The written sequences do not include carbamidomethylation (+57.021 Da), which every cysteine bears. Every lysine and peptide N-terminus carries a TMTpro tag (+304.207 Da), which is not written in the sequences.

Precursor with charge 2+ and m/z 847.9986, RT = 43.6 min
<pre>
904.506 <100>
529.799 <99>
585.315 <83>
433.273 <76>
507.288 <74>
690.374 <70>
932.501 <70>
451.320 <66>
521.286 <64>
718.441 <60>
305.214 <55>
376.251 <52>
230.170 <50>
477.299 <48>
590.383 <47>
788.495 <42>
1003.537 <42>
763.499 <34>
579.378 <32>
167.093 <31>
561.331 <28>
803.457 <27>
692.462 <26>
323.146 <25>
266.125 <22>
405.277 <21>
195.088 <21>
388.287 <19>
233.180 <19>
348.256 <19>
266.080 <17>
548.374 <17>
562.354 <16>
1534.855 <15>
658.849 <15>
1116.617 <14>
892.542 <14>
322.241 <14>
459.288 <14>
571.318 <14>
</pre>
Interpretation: QQELEALQK [secure]
PTMs: only the fixed ones
Formula: C62[13C]14H129N15[15N]4O23
Backbone bonds with an ion: 8 of 8
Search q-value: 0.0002
Protein: Unconventional myosin-X (Myo10, D3ZJP6)
Location: 858-866
Protein's organism: Rattus norvegicus
Residues whose order the peaks leave open: none
Explained peaks:
305.214 → intact tag
405.277 → a1
433.273 → b1
451.320 → y1
561.331 → b2
562.354 → y2-17
579.378 → y2
690.374 → b3
692.462 → y3
763.499 → y4
803.457 → b4
892.542 → y5
904.506 → a5
932.501 → b5
1003.537 → b6
1116.617 → b7

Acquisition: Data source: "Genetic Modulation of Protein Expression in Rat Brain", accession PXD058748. The analysed material came from Rattus norvegicus. Conditions of this sample: material: whole brain. Proteins were cut into peptides with trypsin. Spectra were acquired by HCD fragmentation; the instrument was Orbitrap Fusion.